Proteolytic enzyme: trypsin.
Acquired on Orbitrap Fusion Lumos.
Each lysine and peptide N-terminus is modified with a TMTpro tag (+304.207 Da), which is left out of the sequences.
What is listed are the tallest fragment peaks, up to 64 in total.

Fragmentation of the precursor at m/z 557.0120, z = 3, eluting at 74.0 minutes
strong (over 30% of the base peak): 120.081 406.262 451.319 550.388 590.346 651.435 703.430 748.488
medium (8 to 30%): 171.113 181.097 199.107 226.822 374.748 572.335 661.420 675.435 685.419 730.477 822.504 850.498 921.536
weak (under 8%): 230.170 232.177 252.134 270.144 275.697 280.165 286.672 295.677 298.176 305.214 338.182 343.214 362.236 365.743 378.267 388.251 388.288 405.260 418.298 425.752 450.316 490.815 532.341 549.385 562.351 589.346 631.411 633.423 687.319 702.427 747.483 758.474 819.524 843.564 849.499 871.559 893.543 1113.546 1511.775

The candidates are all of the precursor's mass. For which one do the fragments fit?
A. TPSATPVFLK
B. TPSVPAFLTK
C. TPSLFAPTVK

C fits best. Counting the matched b and y ions gives 3 for A, 4 for B and 12 for C.

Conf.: confident
Assigned peaks: {"120.08": "imm. F", "171.11": "int. PT-CO", "181.10": "int. PT-H2O", "199.11": "int. PT", "252.13": "int. APT-H2O", "270.14": "int. APT", "275.70": "y2 2+", "280.17": "int. PSL-H2O", "298.18": "int. PSL", "305.21": "tag ion", "365.74": "y4-H2O 2+", "374.75": "y4 2+", "378.27": "a1", "406.26": "b1", "451.32": "y1", "550.39": "y2", "562.35": "a3", "572.34": "b3-H2O", "590.35": "b3", "633.42": "y3-H2O", "651.44": "y3", "675.44": "a4", "685.42": "b4-H2O", "703.43": "b4", "730.48": "y4-H2O", "748.49": "y4", "819.52": "y5", "822.50": "a5", "850.50": "b5", "893.54": "a6", "921.54": "b6"}